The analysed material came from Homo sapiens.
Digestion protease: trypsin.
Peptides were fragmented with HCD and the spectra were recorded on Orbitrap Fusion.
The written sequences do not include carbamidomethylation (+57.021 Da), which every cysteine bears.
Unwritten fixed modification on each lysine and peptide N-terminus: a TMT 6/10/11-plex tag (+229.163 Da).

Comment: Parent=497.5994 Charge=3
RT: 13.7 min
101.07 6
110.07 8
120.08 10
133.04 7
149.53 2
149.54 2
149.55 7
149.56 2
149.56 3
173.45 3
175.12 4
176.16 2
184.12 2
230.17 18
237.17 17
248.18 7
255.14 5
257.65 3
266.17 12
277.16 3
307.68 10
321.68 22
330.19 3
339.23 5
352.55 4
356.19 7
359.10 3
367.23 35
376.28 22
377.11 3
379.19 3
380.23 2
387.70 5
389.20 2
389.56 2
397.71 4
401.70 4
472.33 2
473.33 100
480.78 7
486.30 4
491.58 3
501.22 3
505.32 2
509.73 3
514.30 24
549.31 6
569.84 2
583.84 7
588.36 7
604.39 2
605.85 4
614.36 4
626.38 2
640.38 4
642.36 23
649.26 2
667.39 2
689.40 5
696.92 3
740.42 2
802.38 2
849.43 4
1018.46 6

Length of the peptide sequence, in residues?
8 residues long.

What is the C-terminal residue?
Lysine, symbol K.

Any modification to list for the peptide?
The answer is no.

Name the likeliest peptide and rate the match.
  HFQCTDPK	0.99

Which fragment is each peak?
101.07 Q immonium, 110.07 H immonium, 120.08 F immonium, 133.04 C(cam) immonium, 184.12 b1^2, 230.17 tag ion, 237.17 y2^2, 257.65 b2^2, 321.68 b3^2, 339.23 a1, 359.10 internal CTD-H2O, 367.23 b1, 376.28 y1, 377.11 internal CTD, 401.70 b4^2, 473.33 y2, 486.30 a2, 501.22 b6-NH3^2, 509.73 b6^2, 514.30 b2, 588.36 y3, 614.36 a3, 642.36 b3, 689.40 y4, 802.38 b4, 849.43 y5, 1018.46 b6

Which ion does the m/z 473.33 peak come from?
m/z: 473.33 | Ion: y2 | Description: the last 2 residues (PK), charge 1+

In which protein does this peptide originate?
Small G protein signaling modulator 3 (SGSM3, Q96HU1), residues 445 to 452.

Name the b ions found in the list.
b1, b2, b3, b4 and b6.